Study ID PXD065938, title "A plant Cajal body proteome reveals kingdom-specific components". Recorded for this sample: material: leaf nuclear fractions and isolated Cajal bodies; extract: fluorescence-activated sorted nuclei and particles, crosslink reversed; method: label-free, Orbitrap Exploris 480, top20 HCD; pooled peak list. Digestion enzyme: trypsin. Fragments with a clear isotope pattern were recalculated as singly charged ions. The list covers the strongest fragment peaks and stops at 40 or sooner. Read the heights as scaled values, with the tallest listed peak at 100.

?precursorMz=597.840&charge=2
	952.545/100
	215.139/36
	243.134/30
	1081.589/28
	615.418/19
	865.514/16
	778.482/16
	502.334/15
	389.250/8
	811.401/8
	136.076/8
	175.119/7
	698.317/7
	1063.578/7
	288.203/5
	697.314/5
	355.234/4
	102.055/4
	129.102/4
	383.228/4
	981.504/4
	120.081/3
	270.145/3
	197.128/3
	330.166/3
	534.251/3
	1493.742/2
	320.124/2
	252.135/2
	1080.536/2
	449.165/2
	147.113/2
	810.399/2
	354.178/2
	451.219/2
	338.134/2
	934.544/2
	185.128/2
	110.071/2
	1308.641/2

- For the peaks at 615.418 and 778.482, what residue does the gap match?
  Peak-to-peak difference 163.064; matches tyrosine (Y), residue mass 163.063.

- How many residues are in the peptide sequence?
  It contains 10 residues.

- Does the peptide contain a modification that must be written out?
  No, none to report.

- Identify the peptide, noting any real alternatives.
  IESSYIITLR - confident

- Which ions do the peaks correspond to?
  175.119 y1; 288.203 y2; 389.250 y3; 502.334 y4; 615.418 y5; 778.482 y6; 865.514 y7; 952.545 y8; 1081.589 y9; 243.134 b2; 330.166 b3; 1063.578 y9-H2O; 215.139 a2; 320.124 internal SSY-H2O; 338.134 internal SSY; 451.219 internal SSYI; 102.055 imm(E); 136.076 imm(Y)

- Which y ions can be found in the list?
  y1, y2, y3, y4, y5, y6, y7, y8 and y9.

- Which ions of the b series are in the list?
  b2 and b3.

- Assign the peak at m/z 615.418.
  That's y5 at m/z 615.418, in other words the last 5 residues (IITLR), charge 1+.